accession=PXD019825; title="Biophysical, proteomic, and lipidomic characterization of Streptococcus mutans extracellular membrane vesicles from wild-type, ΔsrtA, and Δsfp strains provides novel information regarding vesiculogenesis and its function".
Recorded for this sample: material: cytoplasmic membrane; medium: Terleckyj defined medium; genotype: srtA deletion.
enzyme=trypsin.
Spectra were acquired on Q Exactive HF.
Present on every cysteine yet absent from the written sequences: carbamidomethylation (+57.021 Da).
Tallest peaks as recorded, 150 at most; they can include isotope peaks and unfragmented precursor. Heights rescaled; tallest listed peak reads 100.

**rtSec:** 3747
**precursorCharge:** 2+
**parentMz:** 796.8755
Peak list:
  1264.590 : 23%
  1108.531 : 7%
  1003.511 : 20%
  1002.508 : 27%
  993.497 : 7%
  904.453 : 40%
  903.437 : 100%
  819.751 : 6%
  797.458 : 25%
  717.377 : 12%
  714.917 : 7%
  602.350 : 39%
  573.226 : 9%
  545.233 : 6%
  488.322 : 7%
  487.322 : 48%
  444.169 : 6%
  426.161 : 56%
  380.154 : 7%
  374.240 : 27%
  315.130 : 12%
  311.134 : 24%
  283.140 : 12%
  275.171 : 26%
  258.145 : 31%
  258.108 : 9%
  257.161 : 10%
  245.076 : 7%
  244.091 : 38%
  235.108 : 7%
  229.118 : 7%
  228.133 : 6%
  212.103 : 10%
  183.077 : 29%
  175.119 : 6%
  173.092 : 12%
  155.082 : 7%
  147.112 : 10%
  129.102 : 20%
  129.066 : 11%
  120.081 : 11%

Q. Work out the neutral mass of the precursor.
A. Result 1591.736 Da; calc: (m/z − 1.00728) × 2.

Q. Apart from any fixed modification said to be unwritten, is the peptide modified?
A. No reportable modification.

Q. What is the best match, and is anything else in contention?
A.
* EAGADFVGEDDLVQK: secure

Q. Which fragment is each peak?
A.
  903.437 y8+
  426.161 b5-H2O+
  487.322 y4+
  602.350 y5+
  244.091 int(GAD)
  258.145 y2-NH3+
  183.077 b2-H2O+
  1002.508 y9+
  374.240 y3+
  275.171 y2+
  311.134 b4-H2O+
  1264.590 y11+
  1003.511 y9+ isotope
  129.102 y1-H2O+
  315.130 int(AGAD)
  173.092 a2+
  717.377 y6+
  120.081 imm. F
  129.066 int(AG)
  257.161 y2-H2O+
  147.112 y1+
  258.108 b3+
  573.226 b6-H2O+
  229.118 int(DL)
  488.322 y4+ isotope
  245.076 int(ED)
  444.169 b5+
  228.133 int(VQ)

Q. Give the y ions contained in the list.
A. y1, y2, y3, y4, y5, y6, y8, y9 and y11.

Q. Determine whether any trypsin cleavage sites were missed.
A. Missed sites: 0.